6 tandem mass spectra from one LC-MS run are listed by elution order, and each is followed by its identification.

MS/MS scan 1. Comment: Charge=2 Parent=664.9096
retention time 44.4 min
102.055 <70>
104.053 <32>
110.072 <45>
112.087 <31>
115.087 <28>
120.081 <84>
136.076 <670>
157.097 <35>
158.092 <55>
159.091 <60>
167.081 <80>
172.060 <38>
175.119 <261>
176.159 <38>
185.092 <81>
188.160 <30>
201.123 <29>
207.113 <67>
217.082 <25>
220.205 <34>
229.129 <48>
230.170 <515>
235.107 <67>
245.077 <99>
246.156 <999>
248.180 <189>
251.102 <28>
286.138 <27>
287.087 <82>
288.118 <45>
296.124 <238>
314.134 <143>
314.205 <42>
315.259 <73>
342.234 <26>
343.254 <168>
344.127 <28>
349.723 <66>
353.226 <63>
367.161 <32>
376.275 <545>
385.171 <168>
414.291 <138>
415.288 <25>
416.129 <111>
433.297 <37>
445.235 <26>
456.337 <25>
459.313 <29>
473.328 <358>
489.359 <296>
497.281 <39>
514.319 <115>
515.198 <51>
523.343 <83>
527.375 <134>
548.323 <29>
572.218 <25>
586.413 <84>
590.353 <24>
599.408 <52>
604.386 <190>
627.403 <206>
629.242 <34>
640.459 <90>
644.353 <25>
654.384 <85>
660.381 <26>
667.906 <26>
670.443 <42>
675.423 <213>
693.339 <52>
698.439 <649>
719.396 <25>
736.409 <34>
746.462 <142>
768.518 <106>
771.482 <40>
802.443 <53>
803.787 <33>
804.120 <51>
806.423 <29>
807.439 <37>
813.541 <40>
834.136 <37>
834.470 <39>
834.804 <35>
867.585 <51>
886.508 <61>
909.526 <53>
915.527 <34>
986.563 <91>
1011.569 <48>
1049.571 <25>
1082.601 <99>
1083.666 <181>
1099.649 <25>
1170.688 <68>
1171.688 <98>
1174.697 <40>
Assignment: (+229.16)-LAILQVTDAR
ID confidence: confident
Chemical formula: C56[13C]4H106N15[15N]O17
Matched intensity: 30%
Annotation: [(112.087, "imm(R-NH3)"), (158.092, "y1-NH3"), (175.119, "y1"), (229.129, "y2-NH3"), (230.170, "intact tag"), (246.156, "y2"), (288.118, "internal TDA"), (315.259, "a1"), (343.254, "b1"), (414.291, "b2"), (527.375, "b3"), (640.459, "b4"), (768.518, "b5"), (802.443, "y7"), (867.585, "b6"), (915.527, "y8"), (986.563, "y9"), (1083.666, "b8")]

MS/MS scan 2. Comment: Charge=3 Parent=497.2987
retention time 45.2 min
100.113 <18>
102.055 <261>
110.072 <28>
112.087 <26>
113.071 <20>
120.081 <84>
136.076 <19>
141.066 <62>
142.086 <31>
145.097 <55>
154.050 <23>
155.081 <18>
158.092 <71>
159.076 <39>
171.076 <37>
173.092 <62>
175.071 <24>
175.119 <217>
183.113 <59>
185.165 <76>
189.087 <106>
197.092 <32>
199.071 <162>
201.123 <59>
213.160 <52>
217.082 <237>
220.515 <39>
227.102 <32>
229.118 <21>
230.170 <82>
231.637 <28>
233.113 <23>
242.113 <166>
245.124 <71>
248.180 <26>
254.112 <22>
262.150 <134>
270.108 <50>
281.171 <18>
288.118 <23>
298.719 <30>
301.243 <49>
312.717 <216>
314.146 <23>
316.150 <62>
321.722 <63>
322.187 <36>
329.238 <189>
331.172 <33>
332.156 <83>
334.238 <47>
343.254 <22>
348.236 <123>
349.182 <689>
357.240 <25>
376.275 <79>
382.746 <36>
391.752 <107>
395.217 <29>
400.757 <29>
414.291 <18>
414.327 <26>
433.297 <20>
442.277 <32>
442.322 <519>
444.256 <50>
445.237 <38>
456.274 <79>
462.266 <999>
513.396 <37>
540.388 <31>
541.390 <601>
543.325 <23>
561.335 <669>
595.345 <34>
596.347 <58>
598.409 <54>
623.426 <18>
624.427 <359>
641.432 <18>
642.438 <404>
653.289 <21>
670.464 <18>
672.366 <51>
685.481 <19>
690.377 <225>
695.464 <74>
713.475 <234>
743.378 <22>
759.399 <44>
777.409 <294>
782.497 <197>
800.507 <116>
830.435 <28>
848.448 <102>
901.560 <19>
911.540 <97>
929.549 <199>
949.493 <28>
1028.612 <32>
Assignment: (+229.16)-VLVTASEVLSSR
ID confidence: confident
Chemical formula: C62[13C]4H117N16[15N]O21
Matched intensity: 82%
Annotation: [(102.055, "imm(E)"), (112.087, "imm(R-NH3)"), (141.066, "internal AS-H2O"), (145.097, "internal TA-CO"), (155.081, "internal TA-H2O"), (158.092, "y1-NH3"), (159.076, "internal AS"), (173.092, "internal TA"), (175.071, "internal SS"), (175.119, "y1"), (183.113, "internal VT-H2O"), (185.165, "internal LV-CO"), (189.087, "internal SE-CO"), (199.071, "internal SE-H2O"), (201.123, "internal VT"), (213.160, "internal LV"), (217.082, "internal SE"), (229.118, "internal EV"), (230.170, "intact tag"), (231.637, "y4 2+"), (245.124, "y2-NH3"), (262.150, "y2"), (270.108, "internal ASE-H2O"), (281.171, "y5 2+"), (288.118, "internal ASE"), (301.243, "a1"), (316.150, "internal SEV"), (329.238, "b1"), (331.172, "y3-H2O"), (332.156, "y3-NH3"), (349.182, "y3"), (414.327, "a2"), (442.322, "b2"), (444.256, "y4-H2O"), (445.237, "y4-NH3"), (462.266, "y4"), (513.396, "a3"), (541.390, "b3"), (543.325, "y5-H2O"), (561.335, "y5"), (624.427, "b4-H2O"), (642.438, "b4"), (672.366, "y6-H2O"), (685.481, "a5"), (690.377, "y6"), (695.464, "b5-H2O"), (713.475, "b5"), (759.399, "y7-H2O"), (777.409, "y7"), (782.497, "b6-H2O"), (800.507, "b6"), (830.435, "y8-H2O"), (848.448, "y8"), (901.560, "a7"), (911.540, "b7-H2O"), (929.549, "b7"), (949.493, "y9"), (1028.612, "b8")]

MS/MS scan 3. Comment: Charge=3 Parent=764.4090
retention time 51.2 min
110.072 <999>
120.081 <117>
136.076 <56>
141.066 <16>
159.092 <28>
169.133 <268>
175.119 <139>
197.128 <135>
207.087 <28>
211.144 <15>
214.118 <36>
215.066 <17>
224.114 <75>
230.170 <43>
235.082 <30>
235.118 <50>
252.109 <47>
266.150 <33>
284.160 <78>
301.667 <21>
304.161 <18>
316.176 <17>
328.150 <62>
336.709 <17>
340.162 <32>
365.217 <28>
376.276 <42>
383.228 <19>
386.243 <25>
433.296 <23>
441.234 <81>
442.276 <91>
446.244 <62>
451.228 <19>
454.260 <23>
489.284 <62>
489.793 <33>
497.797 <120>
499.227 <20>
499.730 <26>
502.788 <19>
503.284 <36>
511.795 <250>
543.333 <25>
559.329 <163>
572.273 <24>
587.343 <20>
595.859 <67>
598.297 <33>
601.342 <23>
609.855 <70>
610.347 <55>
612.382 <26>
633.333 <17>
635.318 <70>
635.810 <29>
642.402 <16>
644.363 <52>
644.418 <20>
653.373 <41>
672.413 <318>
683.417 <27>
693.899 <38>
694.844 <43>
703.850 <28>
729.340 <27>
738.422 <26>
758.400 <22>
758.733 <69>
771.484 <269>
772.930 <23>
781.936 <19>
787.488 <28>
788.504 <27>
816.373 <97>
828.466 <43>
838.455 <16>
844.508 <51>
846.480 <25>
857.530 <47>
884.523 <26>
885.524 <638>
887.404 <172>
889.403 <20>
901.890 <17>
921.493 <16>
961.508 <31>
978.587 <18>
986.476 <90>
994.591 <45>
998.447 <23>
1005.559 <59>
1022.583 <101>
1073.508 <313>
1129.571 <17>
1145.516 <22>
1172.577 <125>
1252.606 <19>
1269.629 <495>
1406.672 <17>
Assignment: (+229.16)-SELLVNHPVSVASMFFER
ID confidence: confident
Chemical formula: C101[13C]4H164N25[15N]O29S
Matched intensity: 79%
Annotation: [(110.072, "imm(H)"), (120.081, "imm(F)"), (169.133, "internal PV-CO"), (175.119, "y1"), (197.128, "internal PV"), (214.118, "internal VN"), (224.114, "internal NH-CO"), (230.170, "intact tag"), (235.118, "internal HP"), (252.109, "internal NH"), (266.150, "internal PVS-H2O"), (284.160, "internal PVS"), (304.161, "y2"), (383.228, "internal PVSV"), (446.244, "b2"), (451.228, "y3"), (502.788, "b7-H2O 2+"), (503.284, "b7-NH3 2+"), (511.795, "b7 2+"), (559.329, "b3"), (598.297, "y4"), (601.342, "b9-NH3 2+"), (609.855, "b9 2+"), (635.318, "y11 2+"), (644.363, "b10-H2O 2+"), (644.418, "a4"), (653.373, "b10 2+"), (672.413, "b4"), (693.899, "b11-H2O 2+"), (694.844, "y12-H2O 2+"), (703.850, "y12 2+"), (729.340, "y5"), (738.422, "b12 2+"), (758.400, "prec-H2O 3+"), (758.733, "prec-NH3 3+"), (771.484, "b5"), (772.930, "b13-H2O 2+"), (781.936, "b13 2+"), (816.373, "y6"), (838.455, "b14-H2O 2+"), (857.530, "a6"), (885.524, "b6"), (887.404, "y7"), (986.476, "y8"), (994.591, "a7"), (1005.559, "b7-NH3"), (1022.583, "b7"), (1073.508, "y9"), (1172.577, "y10"), (1252.606, "y11-NH3"), (1269.629, "y11")]

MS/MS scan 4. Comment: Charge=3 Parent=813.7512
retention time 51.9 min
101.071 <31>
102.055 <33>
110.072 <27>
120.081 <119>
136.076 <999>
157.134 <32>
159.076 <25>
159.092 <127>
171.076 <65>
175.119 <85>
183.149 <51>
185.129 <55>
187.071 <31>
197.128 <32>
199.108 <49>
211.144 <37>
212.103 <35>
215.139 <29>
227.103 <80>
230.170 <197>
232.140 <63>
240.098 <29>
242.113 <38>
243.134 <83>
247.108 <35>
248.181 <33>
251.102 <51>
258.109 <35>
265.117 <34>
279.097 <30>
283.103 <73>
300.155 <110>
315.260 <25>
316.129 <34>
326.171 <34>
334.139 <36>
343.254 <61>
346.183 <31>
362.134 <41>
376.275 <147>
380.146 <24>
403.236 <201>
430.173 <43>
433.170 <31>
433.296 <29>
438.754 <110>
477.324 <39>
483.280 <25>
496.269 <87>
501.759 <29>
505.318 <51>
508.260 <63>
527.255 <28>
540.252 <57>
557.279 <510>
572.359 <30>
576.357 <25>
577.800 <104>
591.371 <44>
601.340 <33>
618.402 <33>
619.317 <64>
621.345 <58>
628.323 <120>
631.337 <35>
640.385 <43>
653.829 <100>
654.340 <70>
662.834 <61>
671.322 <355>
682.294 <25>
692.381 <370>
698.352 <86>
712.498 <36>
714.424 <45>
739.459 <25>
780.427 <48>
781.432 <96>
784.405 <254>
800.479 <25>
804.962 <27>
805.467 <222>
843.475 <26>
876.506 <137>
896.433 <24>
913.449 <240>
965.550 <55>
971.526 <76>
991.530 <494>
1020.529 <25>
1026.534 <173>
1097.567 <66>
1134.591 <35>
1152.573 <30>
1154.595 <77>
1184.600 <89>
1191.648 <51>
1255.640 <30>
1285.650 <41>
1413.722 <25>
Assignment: (+229.16)-YDLAIADYTSALELNPNNGR
ID confidence: confident
Chemical formula: C104[13C]4H168N27[15N]O36
Matched intensity: 61%
Annotation: [(102.055, "imm(E)"), (136.076, "imm(Y)"), (157.134, "internal LA-CO"), (159.076, "internal SA"), (175.119, "y1"), (185.129, "internal LA"), (187.071, "internal AD"), (212.103, "internal NP"), (215.139, "internal LE-CO"), (230.170, "intact tag"), (232.140, "y2"), (243.134, "internal LE"), (247.108, "internal YT-H2O"), (251.102, "internal DY-CO"), (265.117, "internal YT"), (279.097, "internal DY"), (300.155, "internal DLA"), (346.183, "y3"), (362.134, "internal DYT-H2O"), (380.146, "internal DYT"), (508.260, "b2"), (540.252, "y5-NH3"), (557.279, "y5"), (621.345, "b3"), (671.322, "y6"), (692.381, "b4"), (784.405, "y7"), (805.467, "b5"), (876.506, "b6"), (913.449, "y8"), (991.530, "b7"), (1026.534, "y9"), (1097.567, "y10"), (1154.595, "b8"), (1184.600, "y11"), (1255.640, "b9"), (1285.650, "y12"), (1413.722, "b11")]

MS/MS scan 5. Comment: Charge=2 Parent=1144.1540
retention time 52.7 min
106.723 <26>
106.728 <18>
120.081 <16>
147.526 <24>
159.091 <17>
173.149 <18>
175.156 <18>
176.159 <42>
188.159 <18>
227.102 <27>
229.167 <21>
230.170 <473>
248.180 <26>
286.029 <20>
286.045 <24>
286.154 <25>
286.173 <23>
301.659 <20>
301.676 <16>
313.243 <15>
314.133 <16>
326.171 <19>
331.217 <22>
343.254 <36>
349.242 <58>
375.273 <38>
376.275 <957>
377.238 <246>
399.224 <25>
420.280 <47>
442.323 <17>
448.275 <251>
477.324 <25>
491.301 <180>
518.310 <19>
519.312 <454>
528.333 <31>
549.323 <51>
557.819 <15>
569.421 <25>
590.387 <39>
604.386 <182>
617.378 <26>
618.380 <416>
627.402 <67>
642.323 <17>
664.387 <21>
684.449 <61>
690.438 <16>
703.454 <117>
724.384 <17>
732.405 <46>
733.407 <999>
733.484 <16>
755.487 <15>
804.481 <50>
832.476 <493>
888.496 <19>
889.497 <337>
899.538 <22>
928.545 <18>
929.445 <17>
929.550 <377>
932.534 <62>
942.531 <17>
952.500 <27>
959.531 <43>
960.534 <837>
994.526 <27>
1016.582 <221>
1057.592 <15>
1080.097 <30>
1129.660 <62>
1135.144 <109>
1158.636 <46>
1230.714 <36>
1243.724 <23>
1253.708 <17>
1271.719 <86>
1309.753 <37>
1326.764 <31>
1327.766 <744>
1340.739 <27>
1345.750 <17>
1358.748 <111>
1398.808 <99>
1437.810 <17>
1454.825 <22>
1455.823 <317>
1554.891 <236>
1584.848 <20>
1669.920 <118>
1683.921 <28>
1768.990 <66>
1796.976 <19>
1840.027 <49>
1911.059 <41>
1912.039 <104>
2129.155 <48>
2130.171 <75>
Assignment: (+229.16)-FAAVDVGAPTLSPEVLDK(+229.16)
ID confidence: confident
Chemical formula: C99[13C]8H173N21[15N]2O31
Matched intensity: 84%
Annotation: [(120.081, "imm(F)"), (227.102, "internal PE"), (230.170, "intact tag"), (314.133, "internal SPE"), (326.171, "internal PEV"), (349.242, "a1"), (376.275, "y1"), (377.238, "b1"), (399.224, "internal PTLS"), (420.280, "a2"), (448.275, "b2"), (491.301, "y2"), (519.312, "b3"), (590.387, "a4"), (604.386, "y3"), (618.380, "b4"), (664.387, "y10 2+"), (703.454, "y4"), (733.407, "b5"), (804.481, "a6"), (832.476, "b6"), (889.497, "b7"), (929.550, "y6"), (932.534, "a8"), (942.531, "b8-H2O"), (960.534, "b8"), (1016.582, "y7"), (1057.592, "b9"), (1129.660, "y8"), (1135.144, "prec-H2O 2+"), (1158.636, "b10"), (1230.714, "y9"), (1243.724, "a11"), (1253.708, "b11-H2O"), (1271.719, "b11"), (1309.753, "y10-H2O"), (1327.766, "y10"), (1340.739, "b12-H2O"), (1358.748, "b12"), (1398.808, "y11"), (1554.891, "y13"), (1584.848, "b14"), (1669.920, "y14"), (1683.921, "b15"), (1768.990, "y15"), (1840.027, "y16"), (1911.059, "y17"), (1912.039, "b17")]

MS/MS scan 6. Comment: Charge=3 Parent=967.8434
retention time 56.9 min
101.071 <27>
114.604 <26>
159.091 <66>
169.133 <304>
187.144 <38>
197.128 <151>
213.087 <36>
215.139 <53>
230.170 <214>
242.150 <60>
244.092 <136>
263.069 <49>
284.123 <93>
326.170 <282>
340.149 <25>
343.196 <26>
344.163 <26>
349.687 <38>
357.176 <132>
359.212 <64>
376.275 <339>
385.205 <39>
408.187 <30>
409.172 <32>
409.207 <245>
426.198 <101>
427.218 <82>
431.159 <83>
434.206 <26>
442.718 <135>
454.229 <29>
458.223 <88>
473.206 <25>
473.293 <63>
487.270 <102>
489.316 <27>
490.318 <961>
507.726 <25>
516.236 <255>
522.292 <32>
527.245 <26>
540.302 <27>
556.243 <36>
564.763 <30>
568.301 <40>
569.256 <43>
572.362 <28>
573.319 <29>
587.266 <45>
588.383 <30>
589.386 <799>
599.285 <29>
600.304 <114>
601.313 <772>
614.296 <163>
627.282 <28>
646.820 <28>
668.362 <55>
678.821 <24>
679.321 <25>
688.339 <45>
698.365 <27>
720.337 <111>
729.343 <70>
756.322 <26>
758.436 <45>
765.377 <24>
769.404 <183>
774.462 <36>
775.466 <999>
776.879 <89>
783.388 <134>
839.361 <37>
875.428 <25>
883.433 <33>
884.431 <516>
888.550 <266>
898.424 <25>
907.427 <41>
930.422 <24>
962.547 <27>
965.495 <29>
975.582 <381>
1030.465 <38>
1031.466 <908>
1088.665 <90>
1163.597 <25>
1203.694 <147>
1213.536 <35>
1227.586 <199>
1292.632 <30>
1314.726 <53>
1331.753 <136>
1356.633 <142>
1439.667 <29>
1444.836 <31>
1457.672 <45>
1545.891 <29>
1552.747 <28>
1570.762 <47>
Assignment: (+229.16)-EGANPADM(+15.99)PVETLQDLSLWVNK(+229.16)
ID confidence: confident
Chemical formula: C122[13C]8H207N29[15N]2O41S
Matched intensity: 79%
Annotation: [(101.071, "imm(Q)"), (159.091, "imm(W)"), (169.133, "internal PV-CO"), (187.144, "internal TL-CO"), (197.128, "internal PV"), (215.139, "internal TL"), (230.170, "intact tag"), (242.150, "internal LQ"), (244.092, "internal QD"), (263.069, "internal DM(+15.99)"), (284.123, "internal PAD"), (326.170, "internal PVE"), (343.196, "internal TLQ"), (344.163, "internal M(+15.99)PV"), (357.176, "internal LQD"), (359.212, "b1"), (376.275, "y1"), (427.218, "internal PVET"), (431.159, "internal PADM(+15.99)"), (458.223, "internal TLQD"), (473.206, "internal M(+15.99)PVE"), (473.293, "y2-NH3"), (487.270, "b3"), (490.318, "y2"), (540.302, "internal PVETL"), (572.362, "y3-NH3"), (573.319, "a4"), (589.386, "y3"), (601.313, "b4"), (627.282, "internal PADM(+15.99)PV"), (668.362, "internal PVETLQ"), (698.365, "b5"), (758.436, "y4-NH3"), (769.404, "b6"), (775.466, "y4"), (884.431, "b7"), (888.550, "y5"), (975.582, "y6"), (1031.466, "b8"), (1088.665, "y7"), (1203.694, "y8"), (1227.586, "b10"), (1292.632, "b11-CH4SO"), (1314.726, "y9-NH3"), (1331.753, "y9"), (1356.633, "b11"), (1439.667, "b12-H2O"), (1444.836, "y10"), (1457.672, "b12"), (1545.891, "y11"), (1552.747, "b13-H2O"), (1570.762, "b13")]

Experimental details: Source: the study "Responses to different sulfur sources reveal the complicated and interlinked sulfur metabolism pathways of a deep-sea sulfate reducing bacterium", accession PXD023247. Sample from Oceanidesulfovibrio marinus. Sample details: run type: fraction series; strain: CS1; material: cells. Digest: trypsin. Spectra were recorded on Q Exactive Plus using HCD fragmentation.